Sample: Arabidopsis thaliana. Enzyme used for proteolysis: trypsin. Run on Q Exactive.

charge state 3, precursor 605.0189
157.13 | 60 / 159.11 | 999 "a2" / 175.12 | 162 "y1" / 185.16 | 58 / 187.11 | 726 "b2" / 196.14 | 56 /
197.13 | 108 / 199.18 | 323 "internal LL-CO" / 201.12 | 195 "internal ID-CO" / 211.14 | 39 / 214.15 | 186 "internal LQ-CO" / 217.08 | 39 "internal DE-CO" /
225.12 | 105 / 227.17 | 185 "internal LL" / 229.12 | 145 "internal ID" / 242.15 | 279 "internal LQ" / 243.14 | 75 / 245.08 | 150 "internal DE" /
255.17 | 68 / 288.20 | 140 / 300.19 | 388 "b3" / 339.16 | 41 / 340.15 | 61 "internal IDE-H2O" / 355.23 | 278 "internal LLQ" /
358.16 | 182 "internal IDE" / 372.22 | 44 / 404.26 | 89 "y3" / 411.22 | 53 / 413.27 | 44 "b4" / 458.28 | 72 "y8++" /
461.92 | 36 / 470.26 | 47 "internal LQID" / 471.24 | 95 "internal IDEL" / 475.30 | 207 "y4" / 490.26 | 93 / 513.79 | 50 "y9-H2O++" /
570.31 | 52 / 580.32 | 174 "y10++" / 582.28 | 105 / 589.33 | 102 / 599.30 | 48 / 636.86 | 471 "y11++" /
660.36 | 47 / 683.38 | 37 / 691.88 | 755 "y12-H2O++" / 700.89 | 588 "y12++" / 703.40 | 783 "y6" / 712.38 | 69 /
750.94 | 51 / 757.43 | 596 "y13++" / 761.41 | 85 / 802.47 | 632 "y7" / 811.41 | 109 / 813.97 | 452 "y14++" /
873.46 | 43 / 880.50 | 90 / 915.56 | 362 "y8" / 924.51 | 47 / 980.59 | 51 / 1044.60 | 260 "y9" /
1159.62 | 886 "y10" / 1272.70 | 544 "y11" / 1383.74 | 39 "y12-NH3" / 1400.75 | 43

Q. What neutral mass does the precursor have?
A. 1812.035 Da, from (m/z − 1.00728) × 3.

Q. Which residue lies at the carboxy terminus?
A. Arginine, R.

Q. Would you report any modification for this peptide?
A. No, nothing to report.

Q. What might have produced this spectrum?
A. SVLLQIDELVVEATKR, secure, 99%

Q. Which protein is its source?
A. Uncharacterized protein AT4g12540 (At4g12540, Q9SU31), residues 40 to 55; it is shared, with other genes numbering 3.

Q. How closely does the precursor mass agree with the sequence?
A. Error in ppm: -0.4 (calculated m/z 605.0192).

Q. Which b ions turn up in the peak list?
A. b2, b3 and b4.